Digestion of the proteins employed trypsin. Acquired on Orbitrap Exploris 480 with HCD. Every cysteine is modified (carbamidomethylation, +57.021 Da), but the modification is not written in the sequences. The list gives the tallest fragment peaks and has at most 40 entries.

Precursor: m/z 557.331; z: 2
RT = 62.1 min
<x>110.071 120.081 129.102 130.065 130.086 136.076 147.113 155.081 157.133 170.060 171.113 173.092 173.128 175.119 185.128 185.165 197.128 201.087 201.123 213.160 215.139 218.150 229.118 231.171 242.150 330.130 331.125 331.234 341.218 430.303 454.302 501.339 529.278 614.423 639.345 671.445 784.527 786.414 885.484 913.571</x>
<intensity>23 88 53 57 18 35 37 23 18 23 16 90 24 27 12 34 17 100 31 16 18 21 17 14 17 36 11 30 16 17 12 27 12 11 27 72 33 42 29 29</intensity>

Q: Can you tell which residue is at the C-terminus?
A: Lysine [K].

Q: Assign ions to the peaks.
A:
201.087: b(2)
173.092: a(2)
671.445: y(7)
129.102: y(1)-18
147.113: y(1)
330.130: b(3)
185.165: internal VL-28
784.527: y(8)
201.123: y(2)-17
331.234: y(3)
913.571: y(9)
501.339: y(5)
218.150: y(2)
157.133: internal LA-28
130.086: y(1)-17
242.150: internal GLA
430.303: y(4)
213.160: internal VL
171.113: internal LG
341.218: internal GLAV
185.128: internal LA
614.423: y(6)

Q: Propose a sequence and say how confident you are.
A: {"AEELGLAVLAK": "99%"}

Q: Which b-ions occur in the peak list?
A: b2 and b3.

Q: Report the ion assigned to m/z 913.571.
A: The peak at m/z 913.571 is the ion y(9), which here means the last 9 residues (ELGLAVLAK), charge 1+.